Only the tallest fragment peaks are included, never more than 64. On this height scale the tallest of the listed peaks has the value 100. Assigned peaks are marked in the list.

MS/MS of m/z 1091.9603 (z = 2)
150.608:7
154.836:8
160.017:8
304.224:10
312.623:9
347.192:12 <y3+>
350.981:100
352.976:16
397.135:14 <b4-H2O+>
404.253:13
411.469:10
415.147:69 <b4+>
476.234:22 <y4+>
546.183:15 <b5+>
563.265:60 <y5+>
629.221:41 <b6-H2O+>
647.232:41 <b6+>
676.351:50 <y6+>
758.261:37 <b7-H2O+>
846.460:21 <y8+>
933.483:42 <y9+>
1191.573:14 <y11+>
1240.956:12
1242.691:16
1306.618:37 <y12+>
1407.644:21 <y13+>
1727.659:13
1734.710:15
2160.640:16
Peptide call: [-17.0265]-QSSEMTETDEESGILSEAEK
Confidence: very high, 99%
Modified residues: cyclisation to pyroglutamate on the N-terminus
Backbone bonds with an ion: 12 of 19
Protein match: GON-4-like protein (GON4L, Q3T8J9)
Observed mass: 2181.906 Da
Residues the ladder does not order: Q1-E4, G13-I14, A18-K20

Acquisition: Taxonomy: Homo sapiens. Proteins were cut into peptides with trypsin. Fragment ions were generated by HCD.